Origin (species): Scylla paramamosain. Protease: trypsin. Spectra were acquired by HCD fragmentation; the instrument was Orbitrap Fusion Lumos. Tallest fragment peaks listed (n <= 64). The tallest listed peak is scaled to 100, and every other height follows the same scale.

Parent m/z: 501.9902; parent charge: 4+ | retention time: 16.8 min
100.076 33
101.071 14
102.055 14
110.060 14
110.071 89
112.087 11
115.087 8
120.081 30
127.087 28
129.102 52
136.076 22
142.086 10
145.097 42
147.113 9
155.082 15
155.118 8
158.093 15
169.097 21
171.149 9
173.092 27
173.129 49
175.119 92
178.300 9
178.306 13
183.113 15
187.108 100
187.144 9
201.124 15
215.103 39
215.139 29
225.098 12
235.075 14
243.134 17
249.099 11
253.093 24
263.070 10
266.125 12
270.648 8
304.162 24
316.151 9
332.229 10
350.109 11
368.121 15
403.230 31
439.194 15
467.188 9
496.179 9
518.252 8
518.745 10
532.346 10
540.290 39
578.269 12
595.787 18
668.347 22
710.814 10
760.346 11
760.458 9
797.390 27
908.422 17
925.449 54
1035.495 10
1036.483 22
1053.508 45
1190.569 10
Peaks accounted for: internal VD-CO (187.11); y1 (175.12); immonium H (110.07); y7 (925.45); internal TV-CO (173.13); y8 (1053.51); a2 (145.10); internal VD (215.10); y4 (540.29); y3 (403.23); b2 (173.09); y6 (797.39); y2 (304.16); internal DH (253.09); y5 (668.35); y8-NH3 (1036.48); y9++ (595.79); y7-NH3 (908.42); internal TV-H2O (183.11); internal TV (201.12); y1-NH3 (158.09); internal DDH (368.12); b2-H2O (155.08); immonium Q (101.07); immonium E (102.06); internal HQ (266.13); internal DH-CO (225.10); y12++ (760.35); immonium R-NH3 (112.09); y9 (1190.57); y8-H2O (1035.50); y8-NH3++ (518.75); y11++ (710.81); internal VDDH (467.19); internal DDHQ (496.18); internal TVD (316.15); y8-H2O++ (518.25); y4++ (270.65)
Candidate sequences:
1. ATVDVVDDHQQEQHVER | 99%
Modified residues: none
Chemical formula: C82H129N27O32
Precursor mass error: +1.0 ppm
Bond coverage: 12 of 16
Source protein: Class II aldolase/adducin N-terminal domain-containing protein (O3P69_017612, A0AAW0TXE0)
Location: 624-640